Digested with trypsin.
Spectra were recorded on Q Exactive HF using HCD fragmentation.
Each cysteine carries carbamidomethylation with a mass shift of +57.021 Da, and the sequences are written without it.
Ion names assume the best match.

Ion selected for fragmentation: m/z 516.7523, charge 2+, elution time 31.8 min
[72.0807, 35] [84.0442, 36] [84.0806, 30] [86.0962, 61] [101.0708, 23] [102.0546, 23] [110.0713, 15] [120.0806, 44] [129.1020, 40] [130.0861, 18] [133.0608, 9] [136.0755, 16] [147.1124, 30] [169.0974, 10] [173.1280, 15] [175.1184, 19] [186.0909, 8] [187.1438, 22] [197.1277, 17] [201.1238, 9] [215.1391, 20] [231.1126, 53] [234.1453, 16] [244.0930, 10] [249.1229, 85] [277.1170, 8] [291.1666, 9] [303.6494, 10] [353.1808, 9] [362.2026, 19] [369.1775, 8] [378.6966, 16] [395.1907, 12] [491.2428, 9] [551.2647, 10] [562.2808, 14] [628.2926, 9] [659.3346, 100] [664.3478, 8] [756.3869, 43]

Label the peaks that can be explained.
[(147.1124, "y1 +K"), (234.1453, "y2 +S"), (291.1666, "y3 +G"), (362.2026, "y4 +A"), (491.2428, "y5 +E"), (562.2808, "y6 +A"), (659.3346, "y7 +P"), (756.3869, "y8 +P"), (378.6966, "y8²⁺"), (277.1170, "b2 +EF"), (129.1020, "y1-H2O"), (130.0861, "y1-NH3"), (102.0546, "a1"), (249.1229, "a2"), (169.0974, "internal PA"), (369.1775, "internal PAEA"), (395.1907, "internal PPAE"), (84.0442, "immonium E-H2O"), (84.0806, "immonium K-NH3"), (120.0806, "immonium F")]

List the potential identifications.
EFPPAEAGSK (99%)

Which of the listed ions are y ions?
y1, y2, y3, y4, y5, y6, y7 and y8.

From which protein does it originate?
Double-stranded RNA-specific adenosine deaminase (ADAR, P55265, Homo sapiens), residues 545 to 554.

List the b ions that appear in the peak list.
b2.